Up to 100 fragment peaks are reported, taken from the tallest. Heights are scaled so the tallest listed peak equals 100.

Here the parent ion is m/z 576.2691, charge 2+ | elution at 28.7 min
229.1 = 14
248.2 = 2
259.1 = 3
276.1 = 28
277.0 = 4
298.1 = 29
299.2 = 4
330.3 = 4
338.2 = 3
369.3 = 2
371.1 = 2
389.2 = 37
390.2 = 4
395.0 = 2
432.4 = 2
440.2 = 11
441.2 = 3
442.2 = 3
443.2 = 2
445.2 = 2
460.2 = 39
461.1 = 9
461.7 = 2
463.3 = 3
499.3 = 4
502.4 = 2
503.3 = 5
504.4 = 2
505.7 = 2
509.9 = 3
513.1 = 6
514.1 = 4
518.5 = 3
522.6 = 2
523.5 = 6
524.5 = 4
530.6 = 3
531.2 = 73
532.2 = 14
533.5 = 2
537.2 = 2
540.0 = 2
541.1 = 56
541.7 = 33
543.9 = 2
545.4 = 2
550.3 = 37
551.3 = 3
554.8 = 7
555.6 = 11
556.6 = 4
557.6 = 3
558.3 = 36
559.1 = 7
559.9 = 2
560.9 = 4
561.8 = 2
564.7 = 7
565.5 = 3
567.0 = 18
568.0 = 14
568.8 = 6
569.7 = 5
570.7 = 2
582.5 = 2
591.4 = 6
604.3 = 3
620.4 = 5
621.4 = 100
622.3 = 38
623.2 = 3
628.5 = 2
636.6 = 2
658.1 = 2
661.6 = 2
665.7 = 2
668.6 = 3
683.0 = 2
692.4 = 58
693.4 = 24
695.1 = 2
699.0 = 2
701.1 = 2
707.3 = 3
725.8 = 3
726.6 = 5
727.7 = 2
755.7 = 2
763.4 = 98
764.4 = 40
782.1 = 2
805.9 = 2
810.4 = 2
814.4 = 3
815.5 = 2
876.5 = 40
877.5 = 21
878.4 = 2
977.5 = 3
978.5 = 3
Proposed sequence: DC[Carbamidomethyl]IAAPWYR
Estimated confidence: firm
Runners-up: none
PTMs: carbamidomethylation on C2; Molecular formula: C52H74N14O14S; Mass error: +0.6 ppm; Intensity explained: 61%; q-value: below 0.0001; Order not shown by the fragments: D1-C2, P6-W7
Annotated peaks: b2 at 276.1; y2 at 338.2; b3 at 389.2; b3 isotope at 390.2; b4 at 460.2; b4 isotope at 461.1; a5 at 503.3; b5-H2O at 513.1; b5 at 531.2; b5 isotope at 532.2; prec-H2O++ at 567.0; y4-NH3 at 604.3; y4 at 621.4; y4 isotope at 622.3; y5 at 692.4; y5 isotope at 693.4; y6 at 763.4; y6 isotope at 764.4; b7 at 814.4; b7 isotope at 815.5; y7 at 876.5; y7 isotope at 877.5; b8 at 977.5; b8 isotope at 978.5

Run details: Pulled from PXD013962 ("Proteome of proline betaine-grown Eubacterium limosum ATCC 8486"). Sample origin: Eubacterium limosum. Experimental condition: strain: ATCC 8486; material: cells; medium: defined medium with 50 mM proline betaine; treatment: growth substrate proline betaine. Protease: trypsin. Instrument | Orbitrap Fusion. Fragment tolerance: 0.5 m/z.